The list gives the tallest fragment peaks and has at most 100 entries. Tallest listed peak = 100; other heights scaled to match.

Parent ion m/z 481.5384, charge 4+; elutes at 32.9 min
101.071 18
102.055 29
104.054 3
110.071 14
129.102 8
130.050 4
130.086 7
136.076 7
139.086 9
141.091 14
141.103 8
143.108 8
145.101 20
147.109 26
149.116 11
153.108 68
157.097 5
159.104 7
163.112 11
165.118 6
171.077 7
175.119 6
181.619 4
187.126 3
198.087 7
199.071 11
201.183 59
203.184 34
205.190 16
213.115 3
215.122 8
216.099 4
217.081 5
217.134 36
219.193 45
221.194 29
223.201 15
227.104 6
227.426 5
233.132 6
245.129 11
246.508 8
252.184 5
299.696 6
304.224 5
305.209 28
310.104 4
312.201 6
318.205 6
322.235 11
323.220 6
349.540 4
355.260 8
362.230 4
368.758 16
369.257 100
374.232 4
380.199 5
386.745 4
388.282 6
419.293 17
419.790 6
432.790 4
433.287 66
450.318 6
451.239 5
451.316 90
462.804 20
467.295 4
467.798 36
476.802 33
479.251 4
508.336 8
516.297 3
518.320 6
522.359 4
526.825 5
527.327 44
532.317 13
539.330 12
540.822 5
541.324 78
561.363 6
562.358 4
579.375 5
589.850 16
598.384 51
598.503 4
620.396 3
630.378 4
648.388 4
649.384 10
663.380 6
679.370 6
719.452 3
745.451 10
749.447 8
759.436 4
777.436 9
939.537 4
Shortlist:
#1 (+304.21)-K(+304.21)QSEPFFK(+304.21) - very strong, 99%
Mods: an iTRAQ 8-plex tag on the N-terminus, an iTRAQ 8-plex tag on K1 and an iTRAQ 8-plex tag on K8; Formula: C69[13C]21H143N20[15N]3O22; Calculated mass: 1922.1394 Da; Mass error: -7.7 ppm; Share of listed intensity explained: 40%; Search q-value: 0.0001; Taxon: Capra hircus; Stretches of unproven order: none
Assignments: b1^2 369.257 | y1 451.316 | b4^2 541.324 | b2^2 433.287 | y2 598.384 | b3-H2O^2 467.798 | b3^2 476.802 | E immonium 102.055 | tag ion 305.209 | Q immonium 101.071 | b5^2 589.850 | b4-H2O^2 532.317 | y3 745.451 | y2^2 299.696 | b6^2 663.380

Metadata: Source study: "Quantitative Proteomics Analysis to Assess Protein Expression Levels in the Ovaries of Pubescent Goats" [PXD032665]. The biological source of the sample is Capra hircus. Conditions of this sample: strain: Anhui white goat; material: ovary; itraq mix: prepubertal and pubertal ovaries. Protease: trypsin. Mass spectrometer: Q Exactive HF.